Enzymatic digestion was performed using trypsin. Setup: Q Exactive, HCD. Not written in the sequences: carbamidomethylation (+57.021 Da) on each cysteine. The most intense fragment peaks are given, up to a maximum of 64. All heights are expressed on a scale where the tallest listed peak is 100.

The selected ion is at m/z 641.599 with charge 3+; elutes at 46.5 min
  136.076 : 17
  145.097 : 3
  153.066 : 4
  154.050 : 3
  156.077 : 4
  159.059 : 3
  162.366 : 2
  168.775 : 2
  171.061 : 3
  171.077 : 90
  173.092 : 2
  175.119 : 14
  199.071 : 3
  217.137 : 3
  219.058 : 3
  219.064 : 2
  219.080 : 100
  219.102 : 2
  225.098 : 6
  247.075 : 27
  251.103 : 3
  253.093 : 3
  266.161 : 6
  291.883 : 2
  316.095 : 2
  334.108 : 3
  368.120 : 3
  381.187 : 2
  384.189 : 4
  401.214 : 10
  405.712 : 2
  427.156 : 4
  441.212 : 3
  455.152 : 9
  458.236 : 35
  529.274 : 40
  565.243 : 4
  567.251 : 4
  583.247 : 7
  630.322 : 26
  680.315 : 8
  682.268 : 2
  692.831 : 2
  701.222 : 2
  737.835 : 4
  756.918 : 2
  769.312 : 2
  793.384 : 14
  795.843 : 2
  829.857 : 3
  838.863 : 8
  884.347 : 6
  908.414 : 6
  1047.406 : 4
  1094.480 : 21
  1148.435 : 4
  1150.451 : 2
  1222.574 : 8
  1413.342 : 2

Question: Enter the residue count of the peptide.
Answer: Its length is 17 residues.

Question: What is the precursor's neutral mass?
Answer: 1921.775 Da, from (m/z − 1.00728) × 3.

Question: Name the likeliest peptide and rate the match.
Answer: DMSDN(deam)HKGEDYTAGPER (very strong, 99%)

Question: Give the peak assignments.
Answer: imm(Y) 136.076, int(TA-CO) 145.097, int(TA) 173.092, y1 175.119, a2 219.080, int(N(deam)H-CO) 225.098, b2 247.075, int(N(deam)H) 253.093, int(HK) 266.161, b3-H2O 316.095, b3 334.108, int(DN(deam)H) 368.120, int(N(deam)HK) 381.187, y3-NH3 384.189, y3 401.214, y4-NH3 441.212, int(SDN(deam)H) 455.152, y4 458.236, y5 529.274, y6 630.322, y12^2 680.315, b6 701.222, y13^2 737.835, y7 793.384, y15-H2O^2 829.857, y15^2 838.863, y8 908.414, y10 1094.480, y11 1222.574

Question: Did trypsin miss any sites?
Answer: The sequence shows 1: after K7.

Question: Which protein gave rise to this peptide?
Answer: 50s ribosomal protein L17, putative (LtaPh_1601600, A0A640KIQ7, Leishmania tarentolae), residues 250 to 266.

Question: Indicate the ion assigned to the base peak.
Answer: The ion observed at m/z 219.080 is a2. It represents the first 2 residues (DM), charge 1+, minus CO.

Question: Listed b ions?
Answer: b2, b3 and b6.